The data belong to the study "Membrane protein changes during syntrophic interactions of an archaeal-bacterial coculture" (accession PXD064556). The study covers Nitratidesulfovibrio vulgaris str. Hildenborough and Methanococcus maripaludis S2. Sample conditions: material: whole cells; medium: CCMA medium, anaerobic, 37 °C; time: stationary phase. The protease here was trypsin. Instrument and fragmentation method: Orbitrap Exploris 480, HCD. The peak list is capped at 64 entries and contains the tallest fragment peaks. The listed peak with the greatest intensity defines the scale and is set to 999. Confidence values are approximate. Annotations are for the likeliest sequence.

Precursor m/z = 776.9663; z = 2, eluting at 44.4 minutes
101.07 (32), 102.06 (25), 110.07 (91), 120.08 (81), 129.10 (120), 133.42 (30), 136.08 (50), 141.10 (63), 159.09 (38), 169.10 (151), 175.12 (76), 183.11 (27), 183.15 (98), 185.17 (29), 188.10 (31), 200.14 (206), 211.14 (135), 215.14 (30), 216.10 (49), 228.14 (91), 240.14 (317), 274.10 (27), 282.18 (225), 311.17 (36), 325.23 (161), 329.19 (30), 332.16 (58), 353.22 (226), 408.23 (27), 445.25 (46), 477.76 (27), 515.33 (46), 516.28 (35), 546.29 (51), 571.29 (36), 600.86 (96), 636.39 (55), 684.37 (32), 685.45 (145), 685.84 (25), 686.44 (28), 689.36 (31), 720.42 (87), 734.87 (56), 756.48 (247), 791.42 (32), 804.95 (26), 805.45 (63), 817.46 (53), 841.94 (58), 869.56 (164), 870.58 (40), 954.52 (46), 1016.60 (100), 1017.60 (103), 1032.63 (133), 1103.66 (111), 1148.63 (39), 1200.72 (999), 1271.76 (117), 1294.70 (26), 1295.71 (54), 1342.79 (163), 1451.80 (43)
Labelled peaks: 136.08: imm Y, 141.10: internal-PA-CO, 169.10: internal-PA, 175.12: y1, 183.15: a2, 200.14: internal-IN-CO, 211.14: b2, 228.14: internal-IN, 240.14: internal-PAA, 282.18: b3, 311.17: internal-AAPA, 325.23: a4, 332.16: internal-PAY, 353.22: b4, 408.23: internal-PAAPA, 445.25: internal-PAYL, 515.33: y4, 516.28: internal-PAYLA, 571.29: internal-PAAPAY, 600.86: y11^2+, 636.39: y12^2+, 684.37: b7, 720.42: y14^2+, 756.48: y7, 869.56: y8, 1032.63: y9, 1103.66: y10, 1200.72: y11, 1271.76: y12, 1342.79: y13
Likeliest peptide: LPAAPAYLAGIINLR
Confidence in the match: 0.99
Runners-up: nothing close
Modifications: none; Chemical formula: C73H121N19O18; Theoretical neutral mass: 1551.9137 Da; Error: +2.8 ppm; Explained intensity: 72%; Protein: Chemotaxis protein CheW (DVU_2074, Q72AC3); Residues: 75-89; Taxon: Nitratidesulfovibrio vulgaris; Neutral mass: 1551.918 Da; Order not fixed by the main ion series: A9-I11, I12-L14